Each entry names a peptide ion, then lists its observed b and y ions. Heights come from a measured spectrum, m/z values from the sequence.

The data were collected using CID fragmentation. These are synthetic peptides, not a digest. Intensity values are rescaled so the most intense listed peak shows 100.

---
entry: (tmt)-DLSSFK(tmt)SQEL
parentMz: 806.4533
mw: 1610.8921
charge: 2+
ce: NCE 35
ions:
- [345.197, 18.0, "b1"]
- [458.281, 7.0, "b2"]
- [490.784, 1.0, "y6++"]
- [545.313, 7.0, "b3"]
- [568.839, 14.0, "b6++"]
- [577.816, 2.0, "y8++"]
- [612.355, 9.0, "b7++"]
- [632.345, 6.0, "b4"]
- [634.358, 4.0, "y9++"]
- [676.385, 37.0, "b8++"]
- [740.906, 100.0, "b9++"]
- [779.414, 7.0, "b5"]
- [833.493, 7.0, "y5"]
- [980.561, 7.0, "y6"]
- [1067.593, 9.0, "y7"]
- [1136.672, 4.0, "b6"]
- [1154.625, 13.0, "y8"]
- [1223.704, 2.0, "b7"]
- [1267.710, 14.0, "y9"]

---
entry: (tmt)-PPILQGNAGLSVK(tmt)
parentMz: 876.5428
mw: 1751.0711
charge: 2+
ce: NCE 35
ions:
- [376.276, 83.3, "y1"]
- [475.344, 33.3, "y2"]
- [562.376, 66.7, "y3"]
- [650.444, 33.3, "b4"]
- [675.460, 16.7, "y4"]
- [732.482, 66.7, "y5"]
- [778.502, 33.3, "b5"]
- [803.519, 50.0, "y6"]
- [835.524, 16.7, "b6"]
- [917.562, 16.7, "y7"]
- [949.567, 16.7, "b7"]
- [974.583, 100.0, "y8"]
- [1020.604, 16.7, "b8"]
- [1102.642, 50.0, "y9"]
- [1190.709, 33.3, "b10"]
- [1277.741, 16.7, "b11"]
- [1376.810, 33.3, "b12"]

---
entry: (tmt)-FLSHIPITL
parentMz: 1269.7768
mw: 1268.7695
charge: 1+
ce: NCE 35
ions:
- [377.239, 4.0, "b1"]
- [490.323, 11.0, "b2"]
- [577.355, 16.0, "b3"]
- [714.414, 64.0, "b4"]
- [780.461, 1.0, "y7"]
- [827.498, 100.0, "b5"]
- [924.550, 1.0, "b6"]
- [1037.635, 4.0, "b7"]
- [1138.682, 2.0, "b8"]

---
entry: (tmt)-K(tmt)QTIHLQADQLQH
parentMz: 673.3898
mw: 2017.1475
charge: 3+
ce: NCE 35
ions:
- [284.135, 1.0, "y2"]
- [397.219, 1.0, "y3"]
- [408.771, 3.0, "b3++"]
- [465.313, 5.0, "b4++"]
- [525.278, 4.0, "y4"]
- [533.842, 15.0, "b5++"]
- [545.275, 2.0, "y9++"]
- [587.428, 1.0, "b1"]
- [590.384, 12.0, "b6++"]
- [640.305, 4.0, "y5"]
- [652.341, 8.0, "y11++"]
- [654.414, 15.0, "b7++"]
- [689.932, 4.0, "b8++"]
- [711.342, 3.0, "y6"]
- [747.446, 48.0, "b9++"]
- [811.475, 34.0, "b10++"]
- [816.534, 2.0, "b3"]
- [839.401, 2.0, "y7"]
- [868.017, 38.0, "b11++"]
- [929.618, 5.0, "b4"]
- [932.046, 100.0, "b12++"]
- [952.485, 3.0, "y8"]
- [1066.677, 2.0, "b5"]
- [1089.544, 2.0, "y9"]
- [1179.761, 1.0, "b6"]

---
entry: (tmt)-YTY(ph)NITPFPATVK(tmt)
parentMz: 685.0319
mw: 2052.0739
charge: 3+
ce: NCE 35
ions:
- [324.218, 2.0, "y4++"]
- [372.744, 45.0, "y5++"]
- [376.276, 53.0, "y1"]
- [393.234, 2.0, "b1"]
- [446.279, 7.0, "y6++"]
- [475.344, 17.0, "y2"]
- [494.281, 2.0, "b2"]
- [494.805, 100.0, "y7++"]
- [545.329, 19.0, "y8++"]
- [576.392, 21.0, "y3"]
- [601.871, 6.0, "y9++"]
- [647.429, 13.0, "y4"]
- [658.892, 42.0, "y10++"]
- [737.311, 2.0, "b3"]
- [744.482, 34.0, "y5"]
- [780.407, 5.0, "y11++"]
- [830.931, 29.0, "y12++"]
- [851.354, 7.0, "b4"]
- [891.550, 7.0, "y6"]
- [964.438, 16.0, "b5"]
- [988.603, 12.0, "y7"]
- [1065.486, 47.0, "b6"]
- [1309.607, 15.0, "b8"]

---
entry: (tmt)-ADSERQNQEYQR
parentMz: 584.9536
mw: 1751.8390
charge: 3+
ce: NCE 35
ions:
- [175.119, 6.0, "y1"]
- [301.207, 6.0, "b1"]
- [303.178, 4.0, "y2"]
- [394.709, 9.0, "b5++"]
- [416.234, 54.0, "b2"]
- [466.241, 27.0, "y3"]
- [483.225, 1.0, "y7++"]
- [503.266, 7.0, "b3"]
- [515.759, 12.0, "b7++"]
- [561.276, 50.0, "y8++"]
- [579.789, 1.0, "b8++"]
- [595.283, 9.0, "y4"]
- [625.797, 2.0, "y9++"]
- [632.309, 19.0, "b4"]
- [644.310, 46.0, "b9++"]
- [669.313, 100.0, "y10++"]
- [723.342, 9.0, "y5"]
- [725.842, 32.0, "b10++"]
- [726.827, 11.0, "y11++"]
- [788.410, 2.0, "b5"]
- [789.871, 49.0, "b11++"]
- [837.385, 8.0, "y6"]
- [965.444, 7.0, "y7"]

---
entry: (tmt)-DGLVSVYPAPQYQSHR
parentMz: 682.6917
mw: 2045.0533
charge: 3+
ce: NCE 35
ions:
- [312.178, 1.0, "y2"]
- [345.197, 2.0, "b1"]
- [399.210, 5.0, "y3"]
- [402.219, 4.0, "b2"]
- [458.225, 100.0, "y7++"]
- [493.744, 6.0, "y8++"]
- [515.303, 15.0, "b3"]
- [527.268, 5.0, "y4"]
- [542.270, 67.0, "y9++"]
- [614.371, 13.0, "b4"]
- [623.802, 31.0, "y10++"]
- [690.332, 13.0, "y5"]
- [701.403, 19.0, "b5"]
- [716.852, 2.0, "y12++"]
- [800.472, 88.0, "b6"]
- [818.390, 5.0, "y6"]
- [915.443, 71.0, "y7"]
- [936.478, 4.0, "b15++"]
- [963.535, 83.0, "b7"]
- [986.480, 13.0, "y8"]
- [1083.533, 86.0, "y9"]
- [1131.625, 18.0, "b9"]
- [1246.596, 5.0, "y10"]